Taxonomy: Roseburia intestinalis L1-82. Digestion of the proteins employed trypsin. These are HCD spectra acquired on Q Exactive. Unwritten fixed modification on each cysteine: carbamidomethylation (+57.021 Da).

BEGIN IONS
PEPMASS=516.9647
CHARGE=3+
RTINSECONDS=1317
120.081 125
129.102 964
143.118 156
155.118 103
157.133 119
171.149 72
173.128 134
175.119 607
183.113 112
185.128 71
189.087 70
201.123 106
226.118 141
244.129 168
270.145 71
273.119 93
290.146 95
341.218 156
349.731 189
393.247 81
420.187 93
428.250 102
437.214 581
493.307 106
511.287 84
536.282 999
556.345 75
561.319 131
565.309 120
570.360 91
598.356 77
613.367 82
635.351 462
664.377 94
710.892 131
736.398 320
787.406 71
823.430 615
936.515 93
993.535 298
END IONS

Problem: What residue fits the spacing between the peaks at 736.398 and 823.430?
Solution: The peaks are 87.032 apart, matching serine (S) with residue mass 87.032.

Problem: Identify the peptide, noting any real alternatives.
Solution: KALDKGISTVVFDR
Conf.: firm

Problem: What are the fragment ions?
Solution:
120.08 → F immonium
157.13 → internal AL-CO
173.13 → internal IS-CO
175.12 → y1
183.11 → b2-NH3
185.13 → internal AL
189.09 → internal ST
201.12 → internal IS
244.13 → internal DK
273.12 → y2-NH3
290.15 → y2
420.19 → y3-NH3
428.25 → b4
437.21 → y3
511.29 → p-NH3^3
536.28 → y4
556.35 → b5
561.32 → y10^2
613.37 → b6
635.35 → y5
710.89 → y13^2
736.40 → y6
823.43 → y7
936.52 → y8
993.54 → y9